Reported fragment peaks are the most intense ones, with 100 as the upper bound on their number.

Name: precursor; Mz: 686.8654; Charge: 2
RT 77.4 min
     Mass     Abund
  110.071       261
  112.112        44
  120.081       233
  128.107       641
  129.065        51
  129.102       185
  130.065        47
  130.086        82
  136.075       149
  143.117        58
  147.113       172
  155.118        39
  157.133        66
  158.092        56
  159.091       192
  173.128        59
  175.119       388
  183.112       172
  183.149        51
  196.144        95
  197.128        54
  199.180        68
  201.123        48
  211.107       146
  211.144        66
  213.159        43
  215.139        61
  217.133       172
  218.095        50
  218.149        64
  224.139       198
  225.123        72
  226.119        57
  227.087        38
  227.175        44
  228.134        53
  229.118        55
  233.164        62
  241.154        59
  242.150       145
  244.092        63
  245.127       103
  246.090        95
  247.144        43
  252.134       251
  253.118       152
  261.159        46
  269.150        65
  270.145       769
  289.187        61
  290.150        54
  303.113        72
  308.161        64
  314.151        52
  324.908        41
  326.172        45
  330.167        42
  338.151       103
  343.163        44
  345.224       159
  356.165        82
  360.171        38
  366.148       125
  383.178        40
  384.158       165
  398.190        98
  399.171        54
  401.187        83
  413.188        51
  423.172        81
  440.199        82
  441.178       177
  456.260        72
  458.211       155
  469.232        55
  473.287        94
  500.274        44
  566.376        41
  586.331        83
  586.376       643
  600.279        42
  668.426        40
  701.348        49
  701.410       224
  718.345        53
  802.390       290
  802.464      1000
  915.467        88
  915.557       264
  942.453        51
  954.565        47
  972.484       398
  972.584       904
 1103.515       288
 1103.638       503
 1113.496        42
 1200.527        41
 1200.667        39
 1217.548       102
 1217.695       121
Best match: [+42.0106]-LNMGITDLQGLR (confidence 0.99)
Elemental formula: C58H101N17O19S
Monoisotopic mass: 1371.7180 Da
Error: -1.3 ppm
Explained intensity: 32%
Order not fixed by the main ion series: L1-N2, I5-T6, G10-L11
Assignments: y1 (175.119); y3 (345.224); y4 (473.287); y5 (586.376); y6 (701.410); b2 (270.145); b3 (401.187); b4 (458.211); y1-NH3 (158.092); y4-NH3 (456.260); b2-H2O (252.134); b2-NH3 (253.118); b3-H2O (383.178); b3-NH3 (384.158); b4-H2O (440.199); b4-NH3 (441.178); a1 (128.107); a2 (242.150); NMG internal (303.113); ITD internal (330.167)

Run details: Sample source (organism): Homo sapiens. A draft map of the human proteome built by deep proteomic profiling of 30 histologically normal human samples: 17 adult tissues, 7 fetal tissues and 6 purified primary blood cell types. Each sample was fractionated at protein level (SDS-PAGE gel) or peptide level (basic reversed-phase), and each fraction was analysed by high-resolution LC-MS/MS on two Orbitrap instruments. Cleaved with trypsin. Tandem mass spectra were obtained by HCD.